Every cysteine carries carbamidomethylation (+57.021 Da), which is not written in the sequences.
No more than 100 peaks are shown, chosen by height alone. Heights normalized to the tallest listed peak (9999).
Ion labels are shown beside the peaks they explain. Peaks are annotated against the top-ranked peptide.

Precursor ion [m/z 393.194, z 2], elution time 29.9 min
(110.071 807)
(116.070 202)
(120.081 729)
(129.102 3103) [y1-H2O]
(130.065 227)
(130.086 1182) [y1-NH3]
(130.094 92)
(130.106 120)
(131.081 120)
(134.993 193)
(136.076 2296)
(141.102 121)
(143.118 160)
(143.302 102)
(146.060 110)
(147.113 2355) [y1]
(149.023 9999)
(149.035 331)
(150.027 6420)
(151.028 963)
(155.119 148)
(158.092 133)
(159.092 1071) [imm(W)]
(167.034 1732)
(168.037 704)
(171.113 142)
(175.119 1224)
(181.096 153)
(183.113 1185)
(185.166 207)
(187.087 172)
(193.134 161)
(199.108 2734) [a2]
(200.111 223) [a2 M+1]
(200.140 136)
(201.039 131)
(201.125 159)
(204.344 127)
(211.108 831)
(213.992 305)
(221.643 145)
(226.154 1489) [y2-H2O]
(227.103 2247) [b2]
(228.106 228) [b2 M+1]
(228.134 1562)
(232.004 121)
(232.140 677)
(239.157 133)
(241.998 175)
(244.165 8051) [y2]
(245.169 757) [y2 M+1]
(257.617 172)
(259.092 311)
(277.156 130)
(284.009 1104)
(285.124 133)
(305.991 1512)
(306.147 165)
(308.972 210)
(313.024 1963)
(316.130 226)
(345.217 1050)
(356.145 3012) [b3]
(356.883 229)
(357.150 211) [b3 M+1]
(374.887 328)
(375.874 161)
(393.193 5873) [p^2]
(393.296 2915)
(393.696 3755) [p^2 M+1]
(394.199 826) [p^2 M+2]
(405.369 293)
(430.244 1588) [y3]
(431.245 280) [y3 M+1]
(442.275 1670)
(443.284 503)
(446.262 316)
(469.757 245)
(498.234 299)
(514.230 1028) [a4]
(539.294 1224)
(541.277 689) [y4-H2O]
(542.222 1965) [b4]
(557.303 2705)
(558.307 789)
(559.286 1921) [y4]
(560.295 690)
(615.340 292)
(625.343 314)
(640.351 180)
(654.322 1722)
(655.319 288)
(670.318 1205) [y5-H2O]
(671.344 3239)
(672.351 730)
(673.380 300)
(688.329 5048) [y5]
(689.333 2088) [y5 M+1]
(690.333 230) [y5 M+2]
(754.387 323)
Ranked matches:
1. PEEWPK, 0.98
Modifications: none; Elemental formula: C37H52N8O11; From protein: DNA-directed RNA polymerase II subunit RPB3 (POLR2C, P19387); Residues the ladder does not order: none

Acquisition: Sample origin: Homo sapiens. The enzyme used for digestion was trypsin. Frag. method: HCD.